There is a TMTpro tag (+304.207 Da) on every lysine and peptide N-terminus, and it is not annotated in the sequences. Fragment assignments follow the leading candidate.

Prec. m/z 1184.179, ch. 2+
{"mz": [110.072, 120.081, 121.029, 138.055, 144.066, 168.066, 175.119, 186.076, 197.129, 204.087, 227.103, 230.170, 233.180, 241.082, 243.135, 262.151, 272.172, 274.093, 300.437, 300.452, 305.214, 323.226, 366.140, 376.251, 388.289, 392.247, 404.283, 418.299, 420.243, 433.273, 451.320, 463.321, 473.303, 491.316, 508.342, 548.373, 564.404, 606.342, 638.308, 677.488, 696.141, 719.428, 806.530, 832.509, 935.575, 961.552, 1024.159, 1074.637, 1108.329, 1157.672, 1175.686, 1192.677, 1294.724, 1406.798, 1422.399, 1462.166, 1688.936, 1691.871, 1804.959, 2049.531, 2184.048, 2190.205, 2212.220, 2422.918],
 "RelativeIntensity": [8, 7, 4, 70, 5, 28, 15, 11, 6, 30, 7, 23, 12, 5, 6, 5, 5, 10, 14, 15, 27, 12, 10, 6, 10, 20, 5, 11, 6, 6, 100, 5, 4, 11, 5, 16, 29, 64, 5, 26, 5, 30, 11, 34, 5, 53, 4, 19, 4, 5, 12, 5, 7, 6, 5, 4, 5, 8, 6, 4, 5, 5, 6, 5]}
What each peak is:
451.320  y1 +K
564.404  y2 +L
677.488  y3 +L
806.530  y4 +E
935.575  y5 +E
1192.677  y7 +EQ
1406.798  y9 +LT
392.247  b1 +S
491.316  b2 +V
606.342  b3 +D
719.428  b4 +I
832.509  b5 +L
961.552  b6 +E
1074.637  b7 +L
1175.686  b8 +T
473.303  b2-H2O
1157.672  b8-H2O
463.321  a2
243.135  internal LE
305.214  tag ion
Candidate: SVDILELTEQEELLK, 99%
Molecular formula: C93[13C]14H181N19[15N]4O35 | Share of listed intensity explained: 51% | Cleavages seen: 13 of 14 | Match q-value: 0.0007 | Protein match: Ryanodine receptor 2 (RYR2, Q92736) | Residues: 1638-1652 | Neutral mass: 2366.343 Da | Order taken from the database: E9-Q10

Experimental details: The sample was sourced from Homo sapiens. Conditions of this sample: material: left ventricular myocardium. The enzyme used for digestion was trypsin. Note that the instrument was Q Exactive HF-X. Fragments with a clear isotope pattern were recalculated as singly charged ions.